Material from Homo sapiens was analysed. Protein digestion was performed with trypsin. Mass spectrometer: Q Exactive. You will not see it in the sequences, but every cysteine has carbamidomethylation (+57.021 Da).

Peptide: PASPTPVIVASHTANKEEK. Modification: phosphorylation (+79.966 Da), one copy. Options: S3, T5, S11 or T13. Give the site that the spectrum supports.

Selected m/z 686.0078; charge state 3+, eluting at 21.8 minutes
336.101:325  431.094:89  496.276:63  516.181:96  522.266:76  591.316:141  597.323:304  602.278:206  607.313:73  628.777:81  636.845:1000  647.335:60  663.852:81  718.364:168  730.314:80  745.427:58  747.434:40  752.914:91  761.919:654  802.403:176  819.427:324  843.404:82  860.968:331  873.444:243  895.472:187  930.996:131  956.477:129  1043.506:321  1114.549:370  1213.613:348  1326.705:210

Assigned site S3: PAS(+79.97)PTPVIVASHTANKEEK. The signal assigned to b3 at 336.101 and y16²⁺ at 860.968 is compatible with S3 and not with T5. Localization to S3 is in line with y14²⁺ at 761.919, y10 at 1114.549 and y11 at 1213.613; localization to S11 is not. Placement on S3 fits y14²⁺ at 761.919, y10 at 1114.549 and y11 at 1213.613; placement on T13 does not.

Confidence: firm
Assignments: {"336.10": "b3", "516.18": "b5-H2O", "522.27": "y9²⁺", "607.31": "y11²⁺", "647.34": "y5", "663.85": "y12²⁺", "718.36": "y6", "730.31": "b7", "745.43": "b8-H3PO4", "752.91": "y14-H2O²⁺", "761.92": "y14²⁺", "802.40": "y7-NH3", "819.43": "y7", "843.40": "b8", "860.97": "y16²⁺", "895.47": "y17-H3PO4²⁺", "931.00": "y18-H3PO4²⁺", "956.48": "y8", "1043.51": "y9", "1114.55": "y10", "1213.61": "y11", "1326.71": "y12"}